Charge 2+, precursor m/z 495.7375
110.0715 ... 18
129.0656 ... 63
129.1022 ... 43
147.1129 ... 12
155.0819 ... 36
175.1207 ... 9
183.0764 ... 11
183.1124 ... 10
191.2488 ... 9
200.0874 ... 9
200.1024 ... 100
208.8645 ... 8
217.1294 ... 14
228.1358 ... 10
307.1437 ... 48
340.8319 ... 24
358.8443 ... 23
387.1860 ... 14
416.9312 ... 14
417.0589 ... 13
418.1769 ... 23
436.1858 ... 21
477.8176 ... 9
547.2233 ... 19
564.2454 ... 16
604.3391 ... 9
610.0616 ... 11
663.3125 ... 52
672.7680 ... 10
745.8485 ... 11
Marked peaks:
200.10 → b3
129.07 → b2
663.31 → y5
307.14 → y2
129.10 → y1-H2O
418.18 → y3-H2O
436.19 → y3
547.22 → y4-NH3
564.25 → y4
387.19 → y6-H2O++
147.11 → y1
228.14 → int(QV)
Best hit: GAAQVQEC[+57.0215]K
Certainty: 99%
Modifications: carbamidomethylation on C8
Molecular formula: C39H67N13O15S
Matched intensity: 63%
Bond coverage: 7 of 8
Order not shown by the fragments: G1-A2

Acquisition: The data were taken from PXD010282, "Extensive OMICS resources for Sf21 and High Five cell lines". The study covers Spodoptera frugiperda and Trichoplusia ni. Experimental condition: strain: Sf21; material: cells; extract: tryptic peptides, high pH reversed-phase prefractionated; method: MaxQuant Andromeda peak list, HCD FTMS. Proteolytic enzyme: trypsin. Processing: isotope clusters collapsed and converted to charge 1; other peaks left as measured.